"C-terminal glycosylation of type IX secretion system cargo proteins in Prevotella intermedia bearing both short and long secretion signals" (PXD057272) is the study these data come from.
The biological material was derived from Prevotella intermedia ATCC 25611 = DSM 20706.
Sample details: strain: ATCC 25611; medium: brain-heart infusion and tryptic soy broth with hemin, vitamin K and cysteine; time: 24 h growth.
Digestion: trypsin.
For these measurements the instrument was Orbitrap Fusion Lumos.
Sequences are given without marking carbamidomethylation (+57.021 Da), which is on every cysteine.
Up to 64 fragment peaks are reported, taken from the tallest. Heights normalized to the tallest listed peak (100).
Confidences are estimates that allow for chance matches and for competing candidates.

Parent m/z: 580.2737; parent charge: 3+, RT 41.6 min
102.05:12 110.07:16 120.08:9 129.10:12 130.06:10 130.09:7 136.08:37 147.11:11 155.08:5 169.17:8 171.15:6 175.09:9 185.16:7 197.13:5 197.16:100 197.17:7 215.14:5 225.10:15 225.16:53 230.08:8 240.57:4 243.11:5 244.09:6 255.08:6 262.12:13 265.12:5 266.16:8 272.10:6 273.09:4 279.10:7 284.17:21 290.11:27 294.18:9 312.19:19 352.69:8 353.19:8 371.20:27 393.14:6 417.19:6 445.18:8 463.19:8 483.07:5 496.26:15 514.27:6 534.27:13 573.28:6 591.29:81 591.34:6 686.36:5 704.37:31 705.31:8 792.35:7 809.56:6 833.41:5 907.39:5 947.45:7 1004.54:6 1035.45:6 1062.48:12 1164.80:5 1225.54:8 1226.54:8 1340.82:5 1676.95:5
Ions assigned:
  102.05 imm E
  110.07 imm H
  129.10 y1-H2O
  130.09 y1-NH3
  136.08 imm Y
  147.11 y1
  225.10 int SH
  230.08 int DN
  244.09 int NE
  266.16 y2-H2O
  279.10 int YD
  284.17 y2
  352.69 y6²⁺
  353.19 y3-H2O
  371.20 y3
  393.14 int YDN
  445.18 int GYSH
  496.26 b4-H2O
  514.27 b4
  534.27 y4
  573.28 y5-H2O
  591.29 y5
  686.36 y6-H2O
  704.37 y6
  792.35 b6
  833.41 y7
  947.45 y8
  1035.45 b8
  1062.48 y9
  1225.54 y10
  1226.54 y10 isotope
Top hit: (+42.01)-VVSWYDNEIGYSHK - 0.90
Modifications: acetylation on the N-terminus
Matched intensity: 53%
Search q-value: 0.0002